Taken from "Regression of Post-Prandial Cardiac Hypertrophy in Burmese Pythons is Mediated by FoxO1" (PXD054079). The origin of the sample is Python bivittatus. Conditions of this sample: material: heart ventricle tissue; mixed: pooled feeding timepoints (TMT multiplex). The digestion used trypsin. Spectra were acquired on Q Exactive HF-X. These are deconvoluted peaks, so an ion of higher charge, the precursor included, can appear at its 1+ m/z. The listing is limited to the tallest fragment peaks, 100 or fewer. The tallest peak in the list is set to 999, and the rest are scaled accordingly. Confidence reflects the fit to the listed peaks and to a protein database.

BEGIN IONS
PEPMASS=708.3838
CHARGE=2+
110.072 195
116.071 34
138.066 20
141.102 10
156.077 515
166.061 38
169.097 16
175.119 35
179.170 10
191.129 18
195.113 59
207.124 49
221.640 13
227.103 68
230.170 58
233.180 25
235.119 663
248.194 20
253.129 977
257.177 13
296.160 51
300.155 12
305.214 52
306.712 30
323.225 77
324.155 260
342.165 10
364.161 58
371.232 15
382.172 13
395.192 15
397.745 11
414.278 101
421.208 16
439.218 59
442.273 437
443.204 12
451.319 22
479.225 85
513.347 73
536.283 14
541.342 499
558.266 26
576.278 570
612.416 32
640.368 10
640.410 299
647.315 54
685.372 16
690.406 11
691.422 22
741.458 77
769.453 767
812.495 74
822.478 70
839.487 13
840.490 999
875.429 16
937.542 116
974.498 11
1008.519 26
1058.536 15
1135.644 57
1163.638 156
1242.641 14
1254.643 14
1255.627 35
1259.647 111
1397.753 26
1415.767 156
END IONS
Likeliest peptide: [+304.2071]-HVVEAPPEPH
Assignment confidence: very strong
Not ruled out: -
Chemical formula: C58[13C]7H99N15[15N]2O18 | Error: +0.1 ppm | Intensity explained: 89% | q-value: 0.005 | Source protein: Titin (TTN, A0A9F5I8Y1) | Location: 752-761 | Neutral mass: 1414.753 Da | Peptide ends: one end was not made by the enzyme | Order taken from the database: none
What each peak is: 110.072 [immonium H] | 138.066 [y1-18] | 141.102 [internal AP-28] | 156.077 [y1] | 169.097 [internal AP] | 195.113 [internal PP] | 227.103 [internal PE] | 235.119 [y2-18] | 253.129 [y2] | 300.155 [internal VEA] | 305.214 [intact tag] | 324.155 [internal PPE] | 364.161 [y3-18] | 382.172 [y3] | 395.192 [internal EAPP] | 414.278 [a1] | 421.208 [internal PPEP] | 442.273 [b1] | 479.225 [y4] | 513.347 [a2] | 541.342 [b2] | 558.266 [y5-18] | 576.278 [y5] | 612.416 [a3] | 640.410 [b3] | 647.315 [y6] | 741.458 [a4] | 769.453 [b4] | 812.495 [a5] | 822.478 [b5-18] | 840.490 [b5] | 875.429 [y8] | 937.542 [b6] | 974.498 [y9] | 1135.644 [a8] | 1163.638 [b8] | 1415.767 [parent]